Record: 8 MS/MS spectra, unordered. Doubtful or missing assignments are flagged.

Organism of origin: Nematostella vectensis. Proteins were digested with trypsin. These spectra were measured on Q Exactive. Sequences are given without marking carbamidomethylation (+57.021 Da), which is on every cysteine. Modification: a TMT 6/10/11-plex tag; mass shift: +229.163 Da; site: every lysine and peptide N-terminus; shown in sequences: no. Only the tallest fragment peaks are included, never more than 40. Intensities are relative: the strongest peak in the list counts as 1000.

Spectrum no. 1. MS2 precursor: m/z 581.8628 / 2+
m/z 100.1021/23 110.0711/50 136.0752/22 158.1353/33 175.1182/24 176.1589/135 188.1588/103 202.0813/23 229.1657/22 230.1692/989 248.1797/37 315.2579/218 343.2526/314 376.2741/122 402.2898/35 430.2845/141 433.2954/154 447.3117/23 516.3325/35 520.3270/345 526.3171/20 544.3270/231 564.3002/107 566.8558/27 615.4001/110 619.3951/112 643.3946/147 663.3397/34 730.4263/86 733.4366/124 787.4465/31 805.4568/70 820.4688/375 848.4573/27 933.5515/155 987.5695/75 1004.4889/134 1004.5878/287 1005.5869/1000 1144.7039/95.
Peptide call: LSNVSGK
Conf.: 0.99
Protein match: Retinol dehydrogenase 14 (NEMVEDRAFT_v1g172167, A7SMN3) | Residues: 291-297
Ions assigned: tag ion 230.1692, y6 820.4688, y3 520.3270, b1 343.2526, b3 544.3270, a1 315.2579, y2 433.2954, b4 643.3946, b2 430.2845, y5 733.4366, y1 376.2741, y4 619.3951, a4 615.4001, b5 730.4263, a3 516.3325, a2 402.2898, b6 787.4465, internal SN 202.0813, b3-18 526.3171

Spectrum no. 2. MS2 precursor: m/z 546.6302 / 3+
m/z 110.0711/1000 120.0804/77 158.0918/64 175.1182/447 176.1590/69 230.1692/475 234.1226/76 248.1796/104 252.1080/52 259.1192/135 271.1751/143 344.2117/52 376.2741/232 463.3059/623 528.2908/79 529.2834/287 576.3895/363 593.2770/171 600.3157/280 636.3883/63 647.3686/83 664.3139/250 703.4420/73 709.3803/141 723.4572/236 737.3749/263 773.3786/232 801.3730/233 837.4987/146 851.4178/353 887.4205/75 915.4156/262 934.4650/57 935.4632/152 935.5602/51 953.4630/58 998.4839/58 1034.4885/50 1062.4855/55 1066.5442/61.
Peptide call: SM[Oxidation]EAHNFLSK
Conf.: 0.99
Protein match: RNA polymerase II subunit A C-terminal domain phosphatase SSU72 (NEMVEDRAFT_v1g208854, A7S9J1) | Residues: 18-27
Ions assigned: immonium H 110.0711, y2 463.3059, tag ion 230.1692, y3 576.3895, b6-64 851.4178, b3-64 529.2834, b4-64 600.3157, b5-64 737.3749, b6 915.4156, b4 664.3139, y4 723.4572, b5 801.3730, a5 773.3786, y1 376.2741, b3 593.2770, y5 837.4987, immonium F 120.0804, a6 887.4205, b7-64 998.4839, b7 1062.4855, internal HN 252.1080, a7 1034.4885

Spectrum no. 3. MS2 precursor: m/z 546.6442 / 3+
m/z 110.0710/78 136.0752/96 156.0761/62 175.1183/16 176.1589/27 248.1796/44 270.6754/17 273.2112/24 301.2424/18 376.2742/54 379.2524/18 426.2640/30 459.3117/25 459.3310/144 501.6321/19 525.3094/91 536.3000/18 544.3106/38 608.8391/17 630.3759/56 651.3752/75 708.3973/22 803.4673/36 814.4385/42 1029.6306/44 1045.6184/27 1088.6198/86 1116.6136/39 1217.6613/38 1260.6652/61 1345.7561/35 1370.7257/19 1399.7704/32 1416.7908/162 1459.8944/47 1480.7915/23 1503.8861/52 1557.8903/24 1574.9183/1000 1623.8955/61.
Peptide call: GRPQYLGNM[Oxidation]K
Conf.: 0.60
Other candidates: something unlisted (confidence 0.40)
Ions assigned: immonium Y 136.0752, prec-64^3+ 525.3094, b4-17 651.3752, y4-64 630.3759, y1 376.2742, b5-17 814.4385, b2-17 426.2640, y2-64 459.3117, b3^2+ 270.6754

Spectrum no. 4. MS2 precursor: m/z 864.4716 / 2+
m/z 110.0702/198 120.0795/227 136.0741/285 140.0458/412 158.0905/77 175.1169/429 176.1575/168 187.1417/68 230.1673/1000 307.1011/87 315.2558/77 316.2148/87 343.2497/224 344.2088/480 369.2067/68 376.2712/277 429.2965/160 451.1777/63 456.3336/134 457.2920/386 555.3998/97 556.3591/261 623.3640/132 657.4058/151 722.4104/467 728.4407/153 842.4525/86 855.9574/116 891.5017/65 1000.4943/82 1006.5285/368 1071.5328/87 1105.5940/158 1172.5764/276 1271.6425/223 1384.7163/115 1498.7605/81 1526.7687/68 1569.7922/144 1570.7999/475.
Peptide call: NLVTAYDVYATLR
Conf.: 0.99
Protein match: Uncharacterized protein (NEMVEDRAFT_v1g247082, A7SSA0) | Residues: 615-627
Ions assigned: tag ion 230.1673, b1 344.2088, y6 722.4104, y1 175.1169, b2 457.2920, b7 1006.5285, immonium Y 136.0741, y10 1172.5764, b3 556.3591, y11 1271.6425, a2 429.2965, b8 1105.5940, b5 728.4407, b4 657.4058, prec-17^2+ 855.9574, y9 1071.5328, a1 316.2148, y8 1000.4943, y1-17 158.0905, b6 891.5017, internal TAYD 451.1777

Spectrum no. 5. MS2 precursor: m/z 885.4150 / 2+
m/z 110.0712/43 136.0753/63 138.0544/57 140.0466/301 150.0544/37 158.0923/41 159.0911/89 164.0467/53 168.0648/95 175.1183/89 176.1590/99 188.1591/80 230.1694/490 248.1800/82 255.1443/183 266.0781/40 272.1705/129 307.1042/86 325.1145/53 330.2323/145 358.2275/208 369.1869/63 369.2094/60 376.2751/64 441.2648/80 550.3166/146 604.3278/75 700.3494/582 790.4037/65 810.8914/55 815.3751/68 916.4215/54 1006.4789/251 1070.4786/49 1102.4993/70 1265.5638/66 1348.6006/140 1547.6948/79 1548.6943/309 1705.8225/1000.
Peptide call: QM[Oxidation]YWTDWGANPR
Conf.: 0.99
Protein match: Uncharacterized protein (NEMVEDRAFT_v1g2028, A7SZ34) | Residues: 161-172
Ions assigned: y6 700.3494, tag ion 230.1694, b6-64 1006.4789, b1 358.2275, y2-17 255.1443, a1 330.2323, y11-64 1348.6006, y2 272.1705, immonium W 159.0911, y1 175.1183, b2-64 441.2648, b3-64 604.3278, y9 1102.4993, y7 815.3751, y10 1265.5638, b4-64 790.4037, y3-17 369.1869, immonium Y 136.0753, y8 916.4215, b6 1070.4786, y1-17 158.0923

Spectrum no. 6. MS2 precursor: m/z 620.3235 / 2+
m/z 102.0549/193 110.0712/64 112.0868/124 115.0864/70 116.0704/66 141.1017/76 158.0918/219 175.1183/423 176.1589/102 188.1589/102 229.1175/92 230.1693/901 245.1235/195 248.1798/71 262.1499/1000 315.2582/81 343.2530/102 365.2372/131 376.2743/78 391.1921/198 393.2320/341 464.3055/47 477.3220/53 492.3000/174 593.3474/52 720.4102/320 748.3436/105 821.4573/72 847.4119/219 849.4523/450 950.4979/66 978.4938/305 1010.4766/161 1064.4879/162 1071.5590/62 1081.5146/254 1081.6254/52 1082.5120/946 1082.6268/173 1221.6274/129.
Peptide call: YVEVEESR
Conf.: 0.98
Ions assigned: y2 262.1499, tag ion 230.1693, b5 849.4523, y1 175.1183, b1 393.2320, b4 720.4102, b6 978.4938, y1-17 158.0918, y7 847.4119, y3 391.1921, y2-17 245.1235, immonium E 102.0549, b2 492.3000, a1 365.2372, immonium R-17 112.0868, y6 748.3436, internal VE 229.1175, a5 821.4573, a6 950.4979, a3 593.3474, a2 464.3055

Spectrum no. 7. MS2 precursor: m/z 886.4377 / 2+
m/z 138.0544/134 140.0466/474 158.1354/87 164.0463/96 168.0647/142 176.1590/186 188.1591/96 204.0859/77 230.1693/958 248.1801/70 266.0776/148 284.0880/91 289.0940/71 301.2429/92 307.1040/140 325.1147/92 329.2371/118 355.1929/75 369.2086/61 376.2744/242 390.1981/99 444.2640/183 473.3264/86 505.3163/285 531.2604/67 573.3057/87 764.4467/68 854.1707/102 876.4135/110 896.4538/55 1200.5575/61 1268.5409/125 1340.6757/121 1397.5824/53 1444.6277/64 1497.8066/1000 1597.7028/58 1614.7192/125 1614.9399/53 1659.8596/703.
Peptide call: VDETSDEFDEK
Conf.: 0.99
Protein match: Coiled-coil domain-containing protein 39 (NEMVEDRAFT_v1g172399, A7SN80) | Residues: 15-25
Ions assigned: tag ion 230.1693, y2 505.3163, y1 376.2744, b2 444.2640, b1 329.2371, b6 876.4135, a1 301.2429, b3 573.3057, y5 896.4538

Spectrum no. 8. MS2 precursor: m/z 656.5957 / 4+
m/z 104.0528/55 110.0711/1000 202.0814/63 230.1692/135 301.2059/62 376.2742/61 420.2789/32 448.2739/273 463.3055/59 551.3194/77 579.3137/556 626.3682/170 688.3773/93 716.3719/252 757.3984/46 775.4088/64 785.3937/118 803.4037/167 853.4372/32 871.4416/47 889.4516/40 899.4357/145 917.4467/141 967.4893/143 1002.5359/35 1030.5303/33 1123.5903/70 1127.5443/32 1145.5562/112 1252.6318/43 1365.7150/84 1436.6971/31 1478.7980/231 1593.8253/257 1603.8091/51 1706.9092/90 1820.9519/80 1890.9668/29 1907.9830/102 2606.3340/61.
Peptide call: AFMHSNIDLLERPEDYSK
Conf.: 0.99
Protein match: Uncharacterized protein (NEMVEDRAFT_v1g248025, A7SXZ3) | Residues: 293-310
Ions assigned: immonium H 110.0711, b3 579.3137, b2 448.2739, y11 1593.8253, b4 716.3719, y10 1478.7980, y3 626.3682, b5 803.4037, b6-18 899.4357, y6 967.4893, b6 917.4467, tag ion 230.1692, b5-18 785.3937, b8 1145.5562, y14 1907.9830, a4 688.3773, y12 1706.9092, y9 1365.7150, y13 1820.9519, a3 551.3194, y7 1123.5903, a5 775.4088, internal SN 202.0814, b1 301.2059, y1 376.2742, y2 463.3055, immonium M 104.0528, y8 1252.6318, a6 889.4516, a7 1002.5359, b7 1030.5303, a2 420.2789, b8-18 1127.5443, y14-17 1890.9668